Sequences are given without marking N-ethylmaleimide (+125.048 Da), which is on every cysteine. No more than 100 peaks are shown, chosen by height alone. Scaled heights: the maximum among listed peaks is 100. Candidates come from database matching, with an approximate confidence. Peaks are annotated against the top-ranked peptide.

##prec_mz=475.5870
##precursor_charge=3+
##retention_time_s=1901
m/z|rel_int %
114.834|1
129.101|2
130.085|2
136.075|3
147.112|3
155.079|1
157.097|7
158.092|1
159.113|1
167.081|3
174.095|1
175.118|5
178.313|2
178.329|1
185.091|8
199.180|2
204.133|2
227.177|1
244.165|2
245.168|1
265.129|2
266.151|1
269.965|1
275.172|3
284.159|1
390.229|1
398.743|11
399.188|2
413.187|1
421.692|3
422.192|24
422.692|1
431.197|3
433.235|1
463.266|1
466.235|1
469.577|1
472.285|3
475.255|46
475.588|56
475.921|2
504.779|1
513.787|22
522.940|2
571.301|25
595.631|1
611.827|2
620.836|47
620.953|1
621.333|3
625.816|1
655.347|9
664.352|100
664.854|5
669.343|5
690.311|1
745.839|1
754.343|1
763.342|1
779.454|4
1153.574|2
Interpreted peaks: 157.097 (a2) | 158.092 (y1-NH3) | 167.081 (b2-H2O) | 175.118 (y1) | 185.091 (b2) | 266.151 (b3-H2O) | 284.159 (b3) | 390.229 (y7-NH3++) | 398.743 (y7++) | 399.188 (b4) | 463.266 (y8++) | 469.577 (prec-H2O+++) | 472.285 (y4) | 475.588 (prec+++) | 475.921 (prec+++ iso1) | 504.779 (y9-H2O++) | 513.787 (y9++) | 571.301 (y10++) | 611.827 (y11-H2O++) | 620.836 (y11++) | 621.333 (y11++ iso1) | 625.816 (b12++) | 655.347 (y12-H2O++) | 664.352 (y12++) | 664.854 (y12++ iso1) | 779.454 (y7-NH3)
Possible sequences: {"PSVDTEPARPSLR": 0.99}
PTMs: none; Calculated mass: 1423.7419 Da; Intensity explained: 72%; Precursor neutral mass: 1423.739 Da

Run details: Species in the dataset: Yarrowia lipolytica and Rhodotorula toruloides. Conditions of this sample: strain: IFO0880; material: cells; method: label-free data-dependent acquisition, Orbitrap Fusion Lumos. The proteins were cleaved with trypsin. Fragmentation mode: HCD.